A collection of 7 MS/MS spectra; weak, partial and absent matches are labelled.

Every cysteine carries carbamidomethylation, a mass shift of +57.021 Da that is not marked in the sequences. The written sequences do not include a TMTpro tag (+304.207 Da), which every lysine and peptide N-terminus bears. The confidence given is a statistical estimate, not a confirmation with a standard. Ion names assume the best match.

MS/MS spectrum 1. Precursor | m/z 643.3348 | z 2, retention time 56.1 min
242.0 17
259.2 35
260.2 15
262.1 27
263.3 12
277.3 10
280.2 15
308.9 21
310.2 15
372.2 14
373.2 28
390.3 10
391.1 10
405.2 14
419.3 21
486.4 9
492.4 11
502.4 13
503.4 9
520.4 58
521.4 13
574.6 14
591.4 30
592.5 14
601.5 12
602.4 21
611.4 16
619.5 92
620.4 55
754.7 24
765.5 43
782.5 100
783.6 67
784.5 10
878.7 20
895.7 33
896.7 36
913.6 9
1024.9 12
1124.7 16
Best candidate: no reliable match

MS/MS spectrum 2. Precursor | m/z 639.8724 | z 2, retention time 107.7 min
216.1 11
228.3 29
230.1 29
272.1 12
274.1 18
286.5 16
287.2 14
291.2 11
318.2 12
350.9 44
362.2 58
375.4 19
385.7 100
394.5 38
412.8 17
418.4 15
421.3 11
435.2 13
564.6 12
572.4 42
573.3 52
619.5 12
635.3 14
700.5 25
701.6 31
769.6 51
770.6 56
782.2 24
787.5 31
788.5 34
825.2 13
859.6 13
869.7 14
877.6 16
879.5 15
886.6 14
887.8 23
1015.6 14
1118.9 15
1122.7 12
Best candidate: no reliable match

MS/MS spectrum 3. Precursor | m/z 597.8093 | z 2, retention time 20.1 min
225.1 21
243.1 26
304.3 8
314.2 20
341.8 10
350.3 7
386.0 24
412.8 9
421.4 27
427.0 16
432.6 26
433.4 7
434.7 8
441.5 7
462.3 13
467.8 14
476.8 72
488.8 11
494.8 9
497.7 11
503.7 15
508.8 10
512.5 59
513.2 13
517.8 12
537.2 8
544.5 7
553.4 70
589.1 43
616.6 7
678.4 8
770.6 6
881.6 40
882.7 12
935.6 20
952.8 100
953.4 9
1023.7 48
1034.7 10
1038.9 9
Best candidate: unknown

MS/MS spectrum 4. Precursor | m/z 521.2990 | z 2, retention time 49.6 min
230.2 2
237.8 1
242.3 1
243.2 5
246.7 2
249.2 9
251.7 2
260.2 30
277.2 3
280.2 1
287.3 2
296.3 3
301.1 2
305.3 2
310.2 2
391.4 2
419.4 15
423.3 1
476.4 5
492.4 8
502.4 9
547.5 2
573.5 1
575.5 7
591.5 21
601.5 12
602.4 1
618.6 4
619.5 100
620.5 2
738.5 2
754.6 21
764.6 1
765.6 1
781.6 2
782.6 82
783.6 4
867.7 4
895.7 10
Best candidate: unassigned

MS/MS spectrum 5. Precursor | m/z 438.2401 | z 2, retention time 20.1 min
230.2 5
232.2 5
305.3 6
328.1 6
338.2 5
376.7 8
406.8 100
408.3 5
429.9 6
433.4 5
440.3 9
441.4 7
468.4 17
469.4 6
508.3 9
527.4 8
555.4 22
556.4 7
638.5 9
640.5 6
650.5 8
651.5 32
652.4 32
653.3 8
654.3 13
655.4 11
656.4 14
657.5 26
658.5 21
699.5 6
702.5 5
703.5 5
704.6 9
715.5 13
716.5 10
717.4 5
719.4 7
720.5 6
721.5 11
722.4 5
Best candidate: unassigned

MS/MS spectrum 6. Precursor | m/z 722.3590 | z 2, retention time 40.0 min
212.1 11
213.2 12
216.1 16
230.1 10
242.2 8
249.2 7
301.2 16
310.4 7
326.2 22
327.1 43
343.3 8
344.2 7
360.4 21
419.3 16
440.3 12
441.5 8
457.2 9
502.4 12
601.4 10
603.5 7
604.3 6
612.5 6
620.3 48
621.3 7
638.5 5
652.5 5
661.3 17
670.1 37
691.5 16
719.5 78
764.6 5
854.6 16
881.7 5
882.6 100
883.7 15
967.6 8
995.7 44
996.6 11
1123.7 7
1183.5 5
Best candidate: none found

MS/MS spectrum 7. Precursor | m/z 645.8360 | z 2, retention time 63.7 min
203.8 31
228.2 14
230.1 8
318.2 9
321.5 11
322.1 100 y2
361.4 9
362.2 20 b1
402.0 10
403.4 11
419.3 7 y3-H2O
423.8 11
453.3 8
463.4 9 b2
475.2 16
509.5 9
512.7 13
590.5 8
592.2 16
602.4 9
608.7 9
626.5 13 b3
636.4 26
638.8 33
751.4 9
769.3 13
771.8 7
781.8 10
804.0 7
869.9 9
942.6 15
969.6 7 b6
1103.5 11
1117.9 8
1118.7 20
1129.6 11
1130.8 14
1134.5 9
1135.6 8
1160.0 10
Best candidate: GTYDLDFR
Probability correct: 30%
Not ruled out: something else (confidence 70%)

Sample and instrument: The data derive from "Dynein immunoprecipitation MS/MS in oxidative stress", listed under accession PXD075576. Organism of origin: Homo sapiens. The study examines how oxidative stress triggers dynein-driven perinuclear clustering of organelles and whether this changes dynein's protein interactions. Dynein was immunoprecipitated from human cells under oxidative stress and control conditions, and co-precipitated proteins were quantified by TMT multiplexing. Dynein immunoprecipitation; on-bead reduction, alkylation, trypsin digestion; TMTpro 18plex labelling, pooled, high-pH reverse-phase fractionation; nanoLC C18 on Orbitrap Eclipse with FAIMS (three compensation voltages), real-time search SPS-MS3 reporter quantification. The proteins underwent trypsin digestion. For these measurements the instrument was Orbitrap Eclipse and fragmentation was done by HCD. Fragment masses are of low resolution, good to about 0.5 m/z.